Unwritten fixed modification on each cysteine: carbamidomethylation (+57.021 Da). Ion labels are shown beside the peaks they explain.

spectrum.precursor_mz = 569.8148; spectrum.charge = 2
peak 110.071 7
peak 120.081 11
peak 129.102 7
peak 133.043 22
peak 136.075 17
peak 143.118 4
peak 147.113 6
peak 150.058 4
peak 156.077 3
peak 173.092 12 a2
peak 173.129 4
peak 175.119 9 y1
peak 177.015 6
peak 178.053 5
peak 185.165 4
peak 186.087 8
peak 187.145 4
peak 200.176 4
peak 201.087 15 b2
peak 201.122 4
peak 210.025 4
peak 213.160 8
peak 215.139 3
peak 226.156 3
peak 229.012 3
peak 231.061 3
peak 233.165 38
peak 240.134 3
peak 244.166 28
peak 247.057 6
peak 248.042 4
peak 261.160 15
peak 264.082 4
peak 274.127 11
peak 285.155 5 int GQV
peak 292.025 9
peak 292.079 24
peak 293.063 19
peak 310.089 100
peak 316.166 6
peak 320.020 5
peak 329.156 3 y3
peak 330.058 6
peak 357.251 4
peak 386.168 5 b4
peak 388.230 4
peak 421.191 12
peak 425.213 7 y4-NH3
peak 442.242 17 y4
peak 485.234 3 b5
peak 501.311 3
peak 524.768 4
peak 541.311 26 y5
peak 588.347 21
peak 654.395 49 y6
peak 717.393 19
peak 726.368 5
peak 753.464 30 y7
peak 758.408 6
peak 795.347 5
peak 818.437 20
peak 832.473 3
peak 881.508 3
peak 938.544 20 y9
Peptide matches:
  AEGQVLVLD[-18.0106]GR	85%
Modifications: dehydration on D9
Molecular formula: C49H83N15O16
Precursor error: +0.7 ppm
Share of listed intensity explained: 28%
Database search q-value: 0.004
Protein: Large ribosomal subunit protein uL13 (Rpl13a, P19253)
Protein positions: 2-12
Measured neutral mass: 1137.615 Da
Residues whose order the peaks leave open: A1-E2, G3-Q4, D9-G10

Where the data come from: Sample origin: Mus musculus. Experimental condition: strain: EGFP-SSC cell line; material: spermatogonial stem cell lysate; treatment: H3S10ph peptide bait; time: 48 h differentiation co-culture; extract: biotin-streptavidin peptide pull-down, on-bead digest. For digestion, trypsin was used. Run on Orbitrap Fusion Lumos. Fragment m/z values are singly charged equivalents where a charge could be assigned, and as recorded otherwise.